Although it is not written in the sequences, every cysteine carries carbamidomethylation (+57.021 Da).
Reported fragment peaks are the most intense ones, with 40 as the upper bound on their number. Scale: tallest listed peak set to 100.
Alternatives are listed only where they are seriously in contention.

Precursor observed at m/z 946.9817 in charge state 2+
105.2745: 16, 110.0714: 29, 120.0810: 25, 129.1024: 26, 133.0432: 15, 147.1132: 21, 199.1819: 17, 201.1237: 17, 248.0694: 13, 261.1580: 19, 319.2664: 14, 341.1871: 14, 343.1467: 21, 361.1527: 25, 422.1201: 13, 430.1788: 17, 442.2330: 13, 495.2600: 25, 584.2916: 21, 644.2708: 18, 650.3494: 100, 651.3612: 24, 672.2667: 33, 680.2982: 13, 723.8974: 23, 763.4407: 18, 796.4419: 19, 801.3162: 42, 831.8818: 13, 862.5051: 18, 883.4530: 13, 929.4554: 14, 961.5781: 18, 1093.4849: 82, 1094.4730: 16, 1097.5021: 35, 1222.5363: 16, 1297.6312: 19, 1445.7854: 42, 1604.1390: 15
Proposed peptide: CSISPCGGLVVIPSGVYK (0.90)
Chemical formula: C83H137N21O25S2; Calculated mass: 1891.9536 Da; Precursor mass error: -2.5 ppm; Bond coverage: 8 of 17; Observed mass: 1891.949 Da; Order not shown by the fragments: C1-S2, P5-L9, P13-Y17
Peak labels:
147.1132: y1
650.3494: y6
763.4407: y7
862.5051: y8
961.5781: y9
1445.7854: y14
248.0694: b2
361.1527: b3
129.1024: y1-18
343.1467: b3-18
430.1788: b4-18
801.3162: b8-18
133.0432: a1
584.2916: internal-PCGGLV

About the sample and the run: Protease used: trypsin. Fragmentation = HCD.